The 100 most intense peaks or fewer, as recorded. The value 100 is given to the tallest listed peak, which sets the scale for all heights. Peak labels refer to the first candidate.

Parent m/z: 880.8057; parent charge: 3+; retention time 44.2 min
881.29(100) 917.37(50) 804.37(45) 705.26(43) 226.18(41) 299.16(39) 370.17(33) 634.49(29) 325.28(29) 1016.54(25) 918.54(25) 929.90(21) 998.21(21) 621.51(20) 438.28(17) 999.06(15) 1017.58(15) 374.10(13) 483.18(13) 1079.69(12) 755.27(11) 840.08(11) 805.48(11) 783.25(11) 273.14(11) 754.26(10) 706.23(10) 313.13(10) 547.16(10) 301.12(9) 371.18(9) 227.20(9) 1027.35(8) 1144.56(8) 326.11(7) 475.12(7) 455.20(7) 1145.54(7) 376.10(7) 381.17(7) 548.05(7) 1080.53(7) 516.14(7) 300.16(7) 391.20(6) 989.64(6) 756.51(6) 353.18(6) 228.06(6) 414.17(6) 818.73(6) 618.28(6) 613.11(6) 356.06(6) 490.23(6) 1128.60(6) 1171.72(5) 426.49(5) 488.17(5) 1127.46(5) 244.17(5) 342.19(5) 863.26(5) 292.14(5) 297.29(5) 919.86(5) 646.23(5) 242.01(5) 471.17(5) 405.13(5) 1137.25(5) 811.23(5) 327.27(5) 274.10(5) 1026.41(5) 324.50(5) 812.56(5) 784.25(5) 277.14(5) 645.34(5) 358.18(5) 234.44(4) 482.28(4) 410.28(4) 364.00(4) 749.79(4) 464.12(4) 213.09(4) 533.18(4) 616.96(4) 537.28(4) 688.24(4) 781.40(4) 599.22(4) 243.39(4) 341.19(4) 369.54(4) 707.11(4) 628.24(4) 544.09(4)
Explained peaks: 391.20 y3, 490.23 y4, 547.16 y5, 634.49 y6, 705.26 y7, 804.37 y8, 917.37 y9, 1016.54 y10, 1144.56 y11, 621.51 y12^2+, 929.90 y18^2+, 998.21 y19^2+, 1079.69 y20^2+, 1171.72 y22^2+, 299.16 b3, 370.17 b4, 483.18 b5, 783.25 b7, 1026.41 b9, 371.18 b4 iso1, 706.23 y7 iso1, 784.25 b7 iso1, 805.48 y8 iso1, 918.54 y9 iso1, 1017.58 y10 iso1
Hits:
  GIQALYHGWTSGKPQVLVASGVTDR 99%
Theoretical neutral mass: 2639.3820 Da
Precursor error: +5.0 ppm
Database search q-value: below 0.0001
Source protein: Polyketide synthase PksL (pksL, Q05470)
Residues: 1733-1757
Neutral mass: 2639.395 Da

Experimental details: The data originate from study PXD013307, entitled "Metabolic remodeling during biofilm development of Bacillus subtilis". The biological source of the sample is Bacillus subtilis subsp. subtilis NCIB 3610 = ATCC 6051 = DSM 10. Sample conditions: strain: NCIB 3610; material: pellicle biofilm cells; time: 28 h. Proteolytic enzyme: trypsin. Fragmentation | HCD. Fragment masses are of low resolution, good to about 0.5 m/z.